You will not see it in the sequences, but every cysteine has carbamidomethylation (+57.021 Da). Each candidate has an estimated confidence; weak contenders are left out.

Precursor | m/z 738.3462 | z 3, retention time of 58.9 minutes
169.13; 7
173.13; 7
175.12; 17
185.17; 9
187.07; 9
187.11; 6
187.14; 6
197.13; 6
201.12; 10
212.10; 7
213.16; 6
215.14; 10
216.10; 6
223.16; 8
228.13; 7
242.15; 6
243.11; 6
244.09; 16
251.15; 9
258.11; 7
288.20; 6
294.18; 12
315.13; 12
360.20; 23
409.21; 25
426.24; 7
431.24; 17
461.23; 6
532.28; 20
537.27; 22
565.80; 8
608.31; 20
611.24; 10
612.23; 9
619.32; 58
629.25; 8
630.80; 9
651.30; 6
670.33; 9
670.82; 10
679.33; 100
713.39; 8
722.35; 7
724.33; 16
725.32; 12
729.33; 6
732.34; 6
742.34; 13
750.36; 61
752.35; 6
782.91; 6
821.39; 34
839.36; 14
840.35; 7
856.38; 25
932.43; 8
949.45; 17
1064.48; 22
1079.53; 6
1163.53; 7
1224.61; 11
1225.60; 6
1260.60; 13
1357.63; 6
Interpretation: EAGEQNINPPVDQAMSTAGGAR 0.99
Formula: C89H145N29O35S
Bonds covered: 14 of 21
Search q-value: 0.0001
Protein match: Vacuolar protein sorting 26 (GL50803_00100864, A0A644F867)
Protein positions: 310-331
Taxon: Giardia intestinalis
Residues whose order the peaks leave open: E1-G3, E4-N6, P10-V11, G19-A21
Peak annotations: {"679.33": "y14++", "750.36": "y8+", "619.32": "y7+", "821.39": "y9+", "409.21": "internal PPVD", "856.38": "b8+", "360.20": "y4+", "537.27": "internal PPVDQ", "1064.48": "y11+", "608.31": "internal PPVDQA", "532.28": "y6+", "949.45": "y10+", "431.24": "y5+", "175.12": "y1+", "724.33": "b7-H2O+", "244.09": "internal DQ", "839.36": "b8-NH3+", "1260.60": "y13+", "742.34": "b7+", "725.32": "b7-NH3+", "294.18": "internal PPV", "315.13": "internal GEQ", "611.24": "b6-H2O+", "670.82": "y14-H2O++ isotope", "612.23": "b6-NH3+", "630.80": "y13++", "187.07": "internal GE", "670.33": "y14-H2O++", "932.43": "y10-NH3+", "629.25": "b6+", "228.13": "internal NI", "258.11": "b3+", "169.13": "internal PV-CO", "212.10": "internal NP", "197.13": "internal PV", "216.10": "internal DQ-CO", "732.34": "parent-H2O+++", "243.11": "internal QN"}

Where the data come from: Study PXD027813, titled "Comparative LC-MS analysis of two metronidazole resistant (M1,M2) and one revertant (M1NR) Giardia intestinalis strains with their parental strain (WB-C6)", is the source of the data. Sampled organism(s): Giardia lamblia ATCC 50803. Experimental condition: material: trophozoite cells; medium: TYI-S-33; strain: WB-C6; genotype: parental, metronidazole sensitive. Digested with trypsin. The measurements used Q Exactive Plus as the mass spectrometer and HCD for fragmentation.